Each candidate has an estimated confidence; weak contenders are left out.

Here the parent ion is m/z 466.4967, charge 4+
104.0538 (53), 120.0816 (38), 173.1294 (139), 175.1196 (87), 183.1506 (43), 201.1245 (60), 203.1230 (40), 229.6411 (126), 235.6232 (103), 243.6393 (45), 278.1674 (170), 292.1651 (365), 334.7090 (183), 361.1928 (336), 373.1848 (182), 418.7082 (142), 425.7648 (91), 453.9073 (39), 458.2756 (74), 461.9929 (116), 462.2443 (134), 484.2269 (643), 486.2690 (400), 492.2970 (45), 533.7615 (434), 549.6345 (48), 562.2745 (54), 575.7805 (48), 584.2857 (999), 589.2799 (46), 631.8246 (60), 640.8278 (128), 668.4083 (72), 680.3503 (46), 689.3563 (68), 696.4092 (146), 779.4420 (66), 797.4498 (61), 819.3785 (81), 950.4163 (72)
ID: SERIPLTVMDFNRER 99%
Matched intensity: 84%
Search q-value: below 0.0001
Source protein: Cytochrome-c3 hydrogenase, gamma subunit (DEACI_2508, A0A8S0WPS0)
Location: 44-58
Protein's organism: Acididesulfobacillus acetoxydans
Residues whose order the peaks leave open: S1-E2, F11-E14
Annotated peaks: {"y_9++": 584.29, "y_7++": 484.23, "y_8++": 533.76, "b_4": 486.27, "b_5++": 292.17, "y_5++": 361.19, "b_3": 373.18, "b_6": 696.41, "y_6++": 418.71, "TV-CO internal": 173.13, "precursor-NH3++++": 462.24, "y_10++": 640.83, "precursor-H2O++++": 461.99, "y_1": 175.12, "y_6-NH3": 819.38, "a_4": 458.28, "y_7-NH3": 950.42, "a_6": 668.41, "y_11++": 689.36, "b_7-H2O": 779.44, "b_7": 797.45, "TV internal": 201.12, "y_10-H2O++": 631.82, "immonium M": 104.05, "y_13+++": 549.63, "y_11-H2O++": 680.35, "b_4++": 243.64, "immonium F": 120.08}

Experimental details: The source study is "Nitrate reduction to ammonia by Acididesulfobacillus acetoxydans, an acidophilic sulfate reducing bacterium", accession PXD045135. organism=Acididesulfobacillus acetoxydans. Experimental condition: strain: DSM 29876; material: cells; medium: anoxic basal medium with glycerol and yeast extract; time: mid-exponential phase; treatment: nitrate as electron acceptor (20 mM nitrate). The peptides come from proteins digested with trypsin. The instrument in this experiment was Orbitrap Exploris 480; ions were fragmented by HCD.